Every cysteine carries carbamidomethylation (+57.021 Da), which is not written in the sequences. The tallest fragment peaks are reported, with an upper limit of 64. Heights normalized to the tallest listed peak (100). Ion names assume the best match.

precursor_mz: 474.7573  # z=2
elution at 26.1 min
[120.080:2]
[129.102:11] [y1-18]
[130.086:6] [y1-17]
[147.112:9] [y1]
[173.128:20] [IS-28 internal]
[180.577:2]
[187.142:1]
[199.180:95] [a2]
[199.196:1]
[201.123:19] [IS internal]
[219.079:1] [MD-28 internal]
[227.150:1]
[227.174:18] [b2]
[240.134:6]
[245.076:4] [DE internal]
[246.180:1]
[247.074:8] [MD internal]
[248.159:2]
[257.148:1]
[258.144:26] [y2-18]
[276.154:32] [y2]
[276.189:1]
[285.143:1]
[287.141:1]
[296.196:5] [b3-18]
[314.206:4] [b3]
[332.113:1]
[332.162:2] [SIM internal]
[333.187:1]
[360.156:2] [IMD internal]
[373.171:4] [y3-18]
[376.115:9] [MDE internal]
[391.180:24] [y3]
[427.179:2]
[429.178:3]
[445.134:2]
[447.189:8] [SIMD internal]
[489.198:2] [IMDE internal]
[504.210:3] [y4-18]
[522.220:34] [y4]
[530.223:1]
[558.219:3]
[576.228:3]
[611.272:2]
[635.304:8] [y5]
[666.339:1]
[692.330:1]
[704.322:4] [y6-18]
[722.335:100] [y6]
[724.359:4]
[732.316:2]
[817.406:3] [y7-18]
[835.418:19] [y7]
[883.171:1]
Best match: IISIMDEK (99%)
Modifications: none | Theoretical neutral mass: 947.4998 Da | Share of listed intensity explained: 91% | Bonds covered: 7 of 7 | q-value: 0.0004 | Species: Homo sapiens | Observed mass: 947.500 Da | Residues whose order the peaks leave open: none

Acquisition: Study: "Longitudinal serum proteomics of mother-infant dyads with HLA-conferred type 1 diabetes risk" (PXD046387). The sample analysed here came from Homo sapiens. The sample: material: serum; clinical group: HLA-conferred type 1 diabetes risk; time: time of delivery. Peptides were produced with trypsin as the protease. Spectra were recorded on Q Exactive HF using HCD fragmentation.